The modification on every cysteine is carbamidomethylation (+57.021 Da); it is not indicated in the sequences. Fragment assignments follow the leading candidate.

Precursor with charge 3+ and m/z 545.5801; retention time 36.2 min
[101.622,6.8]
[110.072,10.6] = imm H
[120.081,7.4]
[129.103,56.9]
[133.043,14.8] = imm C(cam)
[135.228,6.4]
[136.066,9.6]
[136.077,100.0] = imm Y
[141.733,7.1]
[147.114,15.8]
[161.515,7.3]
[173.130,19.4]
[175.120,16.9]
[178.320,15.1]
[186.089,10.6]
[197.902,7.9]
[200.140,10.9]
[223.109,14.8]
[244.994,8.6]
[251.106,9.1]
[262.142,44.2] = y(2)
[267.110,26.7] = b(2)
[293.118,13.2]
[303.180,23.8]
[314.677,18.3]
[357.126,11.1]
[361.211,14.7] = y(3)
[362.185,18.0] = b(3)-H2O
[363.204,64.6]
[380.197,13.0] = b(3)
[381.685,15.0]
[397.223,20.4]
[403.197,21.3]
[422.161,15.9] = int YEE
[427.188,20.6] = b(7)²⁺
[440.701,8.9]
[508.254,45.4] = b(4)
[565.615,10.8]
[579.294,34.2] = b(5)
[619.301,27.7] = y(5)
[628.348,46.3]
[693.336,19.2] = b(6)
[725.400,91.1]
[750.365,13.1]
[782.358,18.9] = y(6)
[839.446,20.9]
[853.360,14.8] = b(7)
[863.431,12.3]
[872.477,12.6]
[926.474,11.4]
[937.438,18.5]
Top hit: HELQANCYEEVKD
Confidence: very high
Molecular formula: C68H103N19O26S
Calculated mass: 1633.7042 Da
Precursor mass error: +8.7 ppm
Explained intensity: 40%
Backbone bonds with an ion: 9 of 12
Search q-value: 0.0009
Protein match: Cofilin-1 (CFL1, P23528)
Neutral mass: 1633.718 Da
Order taken from the database: H1-E2, K12-D13

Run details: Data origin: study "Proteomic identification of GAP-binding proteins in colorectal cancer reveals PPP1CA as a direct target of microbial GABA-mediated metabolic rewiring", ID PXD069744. Source species: Homo sapiens. Conditions of this sample: strain: RKO; material: cell lysate; health: colorectal cancer; treatment: glyceraldehyde 3-phosphate. The sample was digested using trypsin. Acquisition: HCD on Orbitrap Fusion Lumos.